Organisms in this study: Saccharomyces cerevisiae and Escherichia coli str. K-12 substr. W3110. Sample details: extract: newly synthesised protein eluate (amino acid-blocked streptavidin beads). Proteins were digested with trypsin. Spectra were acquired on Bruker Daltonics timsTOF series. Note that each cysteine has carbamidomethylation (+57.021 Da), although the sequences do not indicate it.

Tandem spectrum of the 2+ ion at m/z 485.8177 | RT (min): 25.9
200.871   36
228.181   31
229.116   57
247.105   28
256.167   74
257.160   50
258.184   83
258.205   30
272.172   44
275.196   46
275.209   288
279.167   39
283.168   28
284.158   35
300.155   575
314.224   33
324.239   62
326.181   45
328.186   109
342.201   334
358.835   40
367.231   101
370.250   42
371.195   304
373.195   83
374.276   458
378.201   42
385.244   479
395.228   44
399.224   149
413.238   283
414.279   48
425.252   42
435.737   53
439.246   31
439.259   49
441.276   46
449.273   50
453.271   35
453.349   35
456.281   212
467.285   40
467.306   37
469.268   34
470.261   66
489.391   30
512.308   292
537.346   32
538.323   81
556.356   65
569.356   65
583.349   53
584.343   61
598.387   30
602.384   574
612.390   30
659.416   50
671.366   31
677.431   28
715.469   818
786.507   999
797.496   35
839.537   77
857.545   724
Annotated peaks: y2 (275.209) | y3 (374.276) | y5 (602.384) | y6 (715.469) | y7 (786.507) | y8 (857.545) | b3 (256.167) | y2-NH3 (258.184) | y7-NH3 2+ (385.244) | y8-H2O (839.537) | int(LD) (229.116) | int(ALD) (300.155) | int(DLV) (328.186) | int(LDL) (342.201) | int(ALDL) (413.238) | int(DLVK) (456.281)
Putative peptide: LAALDLVKK
Confidence in the match: 99%
Competing matches: -
PTMs: none; Error: -1.5 ppm; Backbone bonds with an ion: 6 of 8; Source protein: L-cystine-binding protein TcyJ (tcyJ, P0AEM9); Protein positions: 199-207; Organism: Escherichia coli